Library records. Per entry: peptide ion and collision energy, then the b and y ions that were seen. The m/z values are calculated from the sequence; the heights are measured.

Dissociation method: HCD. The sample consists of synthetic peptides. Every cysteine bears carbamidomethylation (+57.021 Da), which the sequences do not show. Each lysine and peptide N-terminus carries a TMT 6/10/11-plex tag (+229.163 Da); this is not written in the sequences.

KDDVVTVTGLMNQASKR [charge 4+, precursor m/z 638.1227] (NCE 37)
175.119 -- 80 "y1"; 294.218 -- 20 "b1^2"; 351.731 -- 240 "b2^2"; 409.245 -- 1000 "b3^2"; 458.779 -- 220 "b4^2"
466.777 -- 20 "y6^2"; 508.313 -- 200 "b5^2"; 532.298 -- 40 "y7^2"; 558.837 -- 200 "b6^2"; 588.840 -- 20 "y8^2"
608.371 -- 100 "b7^2"; 617.350 -- 100 "y9^2"; 658.895 -- 60 "b8^2"; 667.874 -- 200 "y10^2"; 687.406 -- 160 "b9^2"
690.446 -- 20 "y4"; 717.408 -- 80 "y11^2"; 743.948 -- 60 "b10^2"; 767.932 -- 160 "y12^2"; 792.457 -- 40 "b16^3"
809.468 -- 20 "b11^2"; 817.482 -- 100 "b3"; 867.001 -- 100 "y14^2"; 916.550 -- 20 "b4"; 924.514 -- 40 "y15^2"
932.547 -- 20 "y6"; 1063.588 -- 20 "y7"; 1334.741 -- 20 "y10"

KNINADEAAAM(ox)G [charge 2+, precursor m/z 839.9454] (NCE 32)
223.075 -- 170 "y2"; 294.112 -- 100 "y3"; 365.149 -- 30 "y4"; 436.186 -- 20 "y5"; 557.835 -- 420 "b6^2"
587.428 -- 40 "b1"; 622.356 -- 420 "b7^2"; 657.875 -- 740 "b8^2"; 693.393 -- 1000 "b9^2"; 701.471 -- 30 "b2"
728.912 -- 720 "b10^2"; 802.429 -- 130 "b11^2"; 814.555 -- 30 "b3"; 928.598 -- 30 "b4"; 999.635 -- 20 "b5"
1114.662 -- 70 "b6"; 1243.705 -- 70 "b7"; 1314.742 -- 100 "b8"; 1385.779 -- 100 "b9"; 1456.816 -- 60 "b10"

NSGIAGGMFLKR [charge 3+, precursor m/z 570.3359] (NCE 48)
175.119 -- 1000 "y1"; 323.234 -- 20 "y3^2"; 344.213 -- 390 "b1"; 396.768 -- 30 "y4^2"; 431.245 -- 260 "b2"
488.267 -- 880 "b3"; 519.310 -- 30 "y7^2"; 532.377 -- 30 "y2"; 554.829 -- 50 "y8^2"; 601.351 -- 450 "b4"
611.371 -- 30 "y9^2"; 672.388 -- 140 "b5"; 683.397 -- 40 "y11^2"; 729.409 -- 140 "b6"; 786.431 -- 340 "b7"
792.529 -- 20 "y4"; 917.471 -- 100 "b8"; 1037.613 -- 100 "y7"; 1064.540 -- 30 "b9"; 1108.650 -- 120 "y8"

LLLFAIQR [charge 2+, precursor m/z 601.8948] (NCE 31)
175.119 -- 660 "y1"; 303.178 -- 40 "y2"; 343.254 -- 620 "b1"; 416.262 -- 30 "y3"; 456.338 -- 420 "b2"
487.299 -- 140 "y4"; 569.422 -- 490 "b3"; 634.367 -- 340 "y5"; 716.491 -- 420 "b4"; 747.451 -- 460 "y6"
787.528 -- 1000 "b5"; 860.535 -- 750 "y7"; 900.612 -- 570 "b6"; 1028.671 -- 310 "b7"

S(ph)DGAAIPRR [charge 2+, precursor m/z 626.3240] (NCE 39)
175.119 -- 1000 "y1"; 370.730 -- 90 "y7^2"; 397.169 -- 50 "b1"; 428.273 -- 80 "y3"; 512.195 -- 110 "b2"
640.254 -- 30 "b4"; 711.291 -- 50 "b5"; 740.453 -- 210 "y7"; 824.375 -- 20 "b6"; 855.480 -- 20 "y8"

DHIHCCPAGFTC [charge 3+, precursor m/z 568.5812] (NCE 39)
179.048 -- 1000 "y1"; 280.096 -- 290 "y2"; 345.197 -- 290 "b1"; 366.703 -- 330 "b4^2"; 446.718 -- 290 "b5^2"
482.256 -- 480 "b2"; 526.734 -- 490 "b6^2"; 575.260 -- 70 "b7^2"; 595.340 -- 420 "b3"; 610.779 -- 110 "b8^2"
639.289 -- 70 "b9^2"; 732.399 -- 140 "b4"; 892.430 -- 30 "b5"; 1052.460 -- 10 "b6"

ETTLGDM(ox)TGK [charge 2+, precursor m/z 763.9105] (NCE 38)
359.213 -- 889 "b1"; 376.276 -- 278 "y1"; 433.297 -- 1000 "y2"; 460.260 -- 500 "b2"; 534.345 -- 389 "y3"
561.308 -- 611 "b3"; 674.392 -- 444 "b4"; 681.380 -- 167 "y4"; 731.414 -- 667 "b5"; 846.441 -- 944 "b6"
853.429 -- 111 "y6"

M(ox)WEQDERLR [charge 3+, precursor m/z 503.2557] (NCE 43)
175.119 -- 300 "y1"; 222.656 -- 180 "y3^2"; 287.177 -- 1000 "y4^2"; 288.203 -- 190 "y2"; 344.690 -- 30 "y5^2"
377.206 -- 60 "b1"; 408.720 -- 80 "y6^2"; 444.304 -- 30 "y3"; 473.241 -- 30 "y7^2"; 563.285 -- 30 "b2"
566.281 -- 80 "y8^2"; 573.347 -- 40 "y4"; 688.374 -- 10 "y5"; 945.475 -- 20 "y7"

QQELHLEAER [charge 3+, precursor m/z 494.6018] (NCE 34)
175.119 -- 240 "y1"; 304.162 -- 20 "y2"; 309.166 -- 10 "y5^2"; 358.229 -- 100 "b1"; 375.199 -- 220 "y3"
377.696 -- 560 "y6^2"; 433.240 -- 570 "b5^2"; 434.238 -- 220 "y7^2"; 486.287 -- 260 "b2"; 489.782 -- 100 "b6^2"
504.241 -- 600 "y4"; 554.303 -- 130 "b7^2"; 562.788 -- 10 "y9^2"; 589.822 -- 80 "b8^2"; 615.330 -- 860 "b3"
617.325 -- 1000 "y5"; 654.343 -- 60 "b9^2"; 728.414 -- 700 "b4"; 754.384 -- 310 "y6"; 865.473 -- 30 "b5"
867.468 -- 40 "y7"; 996.511 -- 10 "y8"

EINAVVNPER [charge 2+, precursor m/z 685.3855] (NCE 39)
175.119 -- 1000 "y1"; 304.162 -- 20 "y2"; 359.213 -- 790 "b1"; 401.214 -- 280 "y3"; 472.297 -- 200 "b2"
515.257 -- 90 "y4"; 586.340 -- 250 "b3"; 614.326 -- 90 "y5"; 657.377 -- 530 "b4"; 713.394 -- 70 "y6"
756.445 -- 450 "b5"; 784.431 -- 90 "y7"; 855.514 -- 220 "b6"; 898.474 -- 180 "y8"; 969.557 -- 180 "b7"
1011.558 -- 200 "y9"; 1195.652 -- 60 "b9"

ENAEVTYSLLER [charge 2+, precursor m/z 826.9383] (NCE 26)
175.119 -- 1000 "y1"; 304.162 -- 70 "y2"; 359.213 -- 640 "b1"; 417.246 -- 70 "y3"; 473.256 -- 310 "b2"
530.330 -- 70 "y4"; 544.293 -- 260 "b3"; 617.362 -- 130 "y5"; 673.335 -- 580 "b4"; 772.404 -- 520 "b5"
780.425 -- 130 "y6"; 873.452 -- 310 "b6"; 881.473 -- 310 "y7"; 980.541 -- 420 "y8"; 1036.515 -- 160 "b7"
1109.584 -- 220 "y9"; 1123.547 -- 280 "b8"; 1180.621 -- 260 "y10"; 1236.631 -- 250 "b9"; 1294.664 -- 530 "y11"
1349.715 -- 180 "b10"; 1478.758 -- 490 "b11"